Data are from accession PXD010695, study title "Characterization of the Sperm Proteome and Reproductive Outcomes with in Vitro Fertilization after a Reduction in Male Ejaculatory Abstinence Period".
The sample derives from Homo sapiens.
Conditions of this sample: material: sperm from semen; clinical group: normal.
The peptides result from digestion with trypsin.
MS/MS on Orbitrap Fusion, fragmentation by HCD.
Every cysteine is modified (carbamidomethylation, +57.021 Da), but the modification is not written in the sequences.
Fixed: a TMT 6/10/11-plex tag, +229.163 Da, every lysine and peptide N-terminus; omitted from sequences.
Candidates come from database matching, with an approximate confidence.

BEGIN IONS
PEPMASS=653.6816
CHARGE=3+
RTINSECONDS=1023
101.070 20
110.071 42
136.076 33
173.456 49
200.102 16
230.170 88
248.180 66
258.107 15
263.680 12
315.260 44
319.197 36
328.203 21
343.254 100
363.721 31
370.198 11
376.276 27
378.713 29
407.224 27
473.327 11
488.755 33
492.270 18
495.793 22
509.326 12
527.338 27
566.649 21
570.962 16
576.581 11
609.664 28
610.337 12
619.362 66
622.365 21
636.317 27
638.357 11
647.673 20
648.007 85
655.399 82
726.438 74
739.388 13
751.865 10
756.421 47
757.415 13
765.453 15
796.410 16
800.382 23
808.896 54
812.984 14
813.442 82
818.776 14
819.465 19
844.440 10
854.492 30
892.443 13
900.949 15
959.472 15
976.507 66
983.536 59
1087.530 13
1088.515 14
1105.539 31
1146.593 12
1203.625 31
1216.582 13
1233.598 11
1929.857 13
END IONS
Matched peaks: 619.36 y3 | 756.42 y4 | 378.71 y4^2 | 813.44 y5 | 407.22 y5^2 | 976.51 y6 | 488.76 y6^2 | 1105.54 y7 | 1233.60 y8 | 808.90 y12^2 | 343.25 b1 | 527.34 b3 | 655.40 b4 | 726.44 b5 | 854.49 b6 | 983.54 b7 | 1146.59 b8 | 1203.63 b9 | 739.39 y4-NH3 | 370.20 y4-NH3^2 | 796.41 y5-NH3 | 959.47 y6-NH3 | 1087.53 y7-H2O | 1088.52 y7-NH3 | 1216.58 y8-NH3 | 800.38 y12-NH3^2 | 509.33 b3-H2O | 315.26 a1 | 647.67 parent-H2O^3 | 648.01 parent-NH3^3 | 200.10 int. QA | 258.11 int. QE | 101.07 immonium Q | 110.07 immonium H | 136.08 immonium Y | 230.17 intact tag
Leading candidate: IPSQAQEYGHKEN
Posterior probability: 0.99
Mods: only the fixed ones; Theoretical neutral mass: 1958.0263 Da; Matched intensity: 70%; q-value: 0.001; Source protein: Semenogelin-2 (SEMG2, Q02383); Species: Homo sapiens; Precursor neutral mass: 1958.023 Da; Cleavage: one end was not made by the enzyme